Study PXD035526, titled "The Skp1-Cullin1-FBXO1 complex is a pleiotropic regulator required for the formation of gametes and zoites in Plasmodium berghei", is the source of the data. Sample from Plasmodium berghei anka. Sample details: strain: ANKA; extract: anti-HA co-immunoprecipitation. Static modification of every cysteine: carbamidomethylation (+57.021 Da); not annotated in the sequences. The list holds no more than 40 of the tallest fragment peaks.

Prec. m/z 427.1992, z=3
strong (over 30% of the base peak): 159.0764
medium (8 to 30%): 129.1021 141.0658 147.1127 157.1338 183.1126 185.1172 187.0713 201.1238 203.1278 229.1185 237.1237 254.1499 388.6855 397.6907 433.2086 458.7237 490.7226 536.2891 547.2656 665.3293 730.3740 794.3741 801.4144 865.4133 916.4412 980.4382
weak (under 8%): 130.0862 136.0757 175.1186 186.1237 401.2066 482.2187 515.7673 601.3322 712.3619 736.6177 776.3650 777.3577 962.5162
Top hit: DAIDAEEM[Oxidation]NKK (confidence 99%)
Bond coverage: 7 of 10
Stretches of unproven order: D1-A2, M8-K10
Explained peaks:
mz,ion
129.1021,y1-H2O
130.0862,y1-NH3
147.1127,y1
159.0764,a2
187.0713,b2
201.1238,internal ID-CO
229.1185,internal ID
388.6855,y6-H2O++
397.6907,y6++
401.2066,y7-CH4SO++
433.2086,y7++
458.7237,y8-CH4SO++
490.7226,y8++
536.2891,y4
547.2656,y9++
601.3322,y5-CH4SO
665.3293,y5
730.3740,y6-CH4SO
776.3650,y6-H2O
777.3577,y6-H2O iso1
794.3741,y6
801.4144,y7-CH4SO
865.4133,y7
916.4412,y8-CH4SO
980.4382,y8